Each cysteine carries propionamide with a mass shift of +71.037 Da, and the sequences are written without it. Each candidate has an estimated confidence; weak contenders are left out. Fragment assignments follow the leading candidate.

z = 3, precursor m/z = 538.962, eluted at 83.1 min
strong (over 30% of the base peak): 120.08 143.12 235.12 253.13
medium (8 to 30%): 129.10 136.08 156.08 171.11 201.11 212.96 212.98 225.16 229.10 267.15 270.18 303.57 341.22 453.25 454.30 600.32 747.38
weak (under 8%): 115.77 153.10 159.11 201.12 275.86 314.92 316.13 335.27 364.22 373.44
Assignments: 156.08 -> y1+ +H | 253.13 -> y2+ +P | 453.25 -> y4+ +SL | 600.32 -> y5+ +F | 747.38 -> y6+ +F | 171.11 -> b2+ +GL | 270.18 -> b3+ +V | 341.22 -> b4+ +A | 454.30 -> b5+ +I | 235.12 -> y2-H2O+ | 153.10 -> b2-H2O+ | 143.12 -> a2+ | 201.11 -> int(PM-CO) | 201.12 -> int(SL) | 229.10 -> int(PM) | 316.13 -> int(PMS) | 120.08 -> Imm-F
Candidate sequences:
- GLVAIPMSVFFSLPH (confidence 0.99)
Mods: none
Elemental formula: C78H119N17O18S
Calculated monoisotopic mass: 1613.8640 Da
Matched intensity: 78%
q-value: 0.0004
Precursor neutral mass: 1613.864 Da
Residues the ladder does not order: G1-L2, P6-V9, S12-L13

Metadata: The sample was taken from Bos taurus. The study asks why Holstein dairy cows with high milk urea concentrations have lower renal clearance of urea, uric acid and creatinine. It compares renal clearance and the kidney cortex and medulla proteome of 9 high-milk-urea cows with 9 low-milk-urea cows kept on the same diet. The sample: strain: German Holstein; material: kidney cortex and medulla; medium: total mixed ration, 15% crude protein. The peptides come from proteins digested with trypsin. The instrument used was Q Exactive HF.